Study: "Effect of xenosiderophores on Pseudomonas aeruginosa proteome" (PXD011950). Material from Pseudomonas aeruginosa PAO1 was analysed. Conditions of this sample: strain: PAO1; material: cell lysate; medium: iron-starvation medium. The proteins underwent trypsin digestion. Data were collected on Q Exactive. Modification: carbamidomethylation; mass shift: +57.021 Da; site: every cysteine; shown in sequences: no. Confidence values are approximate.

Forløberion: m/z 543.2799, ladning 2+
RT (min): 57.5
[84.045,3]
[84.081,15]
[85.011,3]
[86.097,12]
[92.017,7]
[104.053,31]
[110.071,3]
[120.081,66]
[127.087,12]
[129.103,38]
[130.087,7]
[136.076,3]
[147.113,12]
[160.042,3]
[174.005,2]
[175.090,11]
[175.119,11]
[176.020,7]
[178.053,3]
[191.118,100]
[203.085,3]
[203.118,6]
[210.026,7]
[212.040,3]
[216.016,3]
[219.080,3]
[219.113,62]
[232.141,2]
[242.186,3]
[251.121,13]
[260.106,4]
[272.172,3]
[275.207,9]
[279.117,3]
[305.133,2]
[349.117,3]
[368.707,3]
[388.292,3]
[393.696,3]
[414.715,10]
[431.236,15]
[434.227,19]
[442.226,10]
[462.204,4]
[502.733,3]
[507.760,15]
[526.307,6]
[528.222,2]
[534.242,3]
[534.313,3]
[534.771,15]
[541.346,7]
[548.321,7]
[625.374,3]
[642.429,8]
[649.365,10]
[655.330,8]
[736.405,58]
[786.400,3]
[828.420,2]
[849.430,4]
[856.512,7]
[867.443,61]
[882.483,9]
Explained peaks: y1 +K = 147.11; y2 +K = 275.21; y3 +L = 388.29; y4 +C = 548.32; y5 +T = 649.37; y6 +S = 736.41; y6²⁺ = 368.71; y7 +M = 867.44; y7²⁺ = 434.23; y8²⁺ +F = 507.76; b2 +AF = 219.11; y1-H2O = 129.10; y1-NH3 = 130.09; y7-H2O = 849.43; a2 = 191.12; prec-NH3²⁺ = 534.77; internal-MS = 219.08; internal-LK = 242.19; internal-FM-CO = 251.12; internal-FM = 279.12; internal-STC = 349.12; internal-STCL = 462.20; immonium K-NH3 = 84.08; immonium L/I = 86.10; immonium M = 104.05; immonium F = 120.08
Ranked matches: {"AFMSTCLKK": "almost certain, 99%"}
PTMs: only the fixed ones | Chemical formula: C47H80N12O13S2 | Calculated mass: 1084.5409 Da | Precursor error: +4.0 ppm | Backbone bonds with an ion: 8 of 8 | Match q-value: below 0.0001 | Species: Pseudomonas aeruginosa | Neutral mass: 1084.545 Da